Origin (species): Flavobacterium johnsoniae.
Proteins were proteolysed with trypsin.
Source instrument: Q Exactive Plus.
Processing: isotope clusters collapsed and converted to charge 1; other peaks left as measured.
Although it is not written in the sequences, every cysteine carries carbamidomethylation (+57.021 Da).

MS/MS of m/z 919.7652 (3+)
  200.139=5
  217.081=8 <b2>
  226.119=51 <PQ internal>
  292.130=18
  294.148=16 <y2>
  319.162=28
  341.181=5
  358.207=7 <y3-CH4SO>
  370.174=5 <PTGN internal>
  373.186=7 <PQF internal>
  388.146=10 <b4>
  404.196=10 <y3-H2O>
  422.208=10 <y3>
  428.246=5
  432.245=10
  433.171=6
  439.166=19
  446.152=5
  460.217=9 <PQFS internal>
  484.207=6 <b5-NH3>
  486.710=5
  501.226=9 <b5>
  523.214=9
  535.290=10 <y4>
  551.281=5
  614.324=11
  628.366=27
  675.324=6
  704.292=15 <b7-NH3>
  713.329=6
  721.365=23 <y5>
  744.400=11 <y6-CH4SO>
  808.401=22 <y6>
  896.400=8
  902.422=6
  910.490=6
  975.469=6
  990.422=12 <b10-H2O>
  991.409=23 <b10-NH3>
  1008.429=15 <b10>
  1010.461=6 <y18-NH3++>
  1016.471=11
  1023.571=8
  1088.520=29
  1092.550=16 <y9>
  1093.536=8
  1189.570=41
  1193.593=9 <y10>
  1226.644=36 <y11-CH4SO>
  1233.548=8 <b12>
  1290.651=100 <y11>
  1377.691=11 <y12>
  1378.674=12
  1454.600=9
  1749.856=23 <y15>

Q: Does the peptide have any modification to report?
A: Yes. Reportable: oxidation on M24.

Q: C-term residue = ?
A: The residue is lysine (K).

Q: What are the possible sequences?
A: TDGNLGYDTAPQFSPTGNLSWLQM(ox)K
ID confidence: 0.99
Alternatives: none in contention

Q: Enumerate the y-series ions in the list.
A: y2, y3, y4, y5, y6, y9, y10, y11, y12 and y15.

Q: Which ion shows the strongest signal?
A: The peak at m/z 1290.651 belongs to y11, i.e. the last 11 residues (PTGNLSWLQMK), charge 1+.

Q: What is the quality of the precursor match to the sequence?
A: That is an error of -0.5 ppm, since the calculated m/z is 919.7657.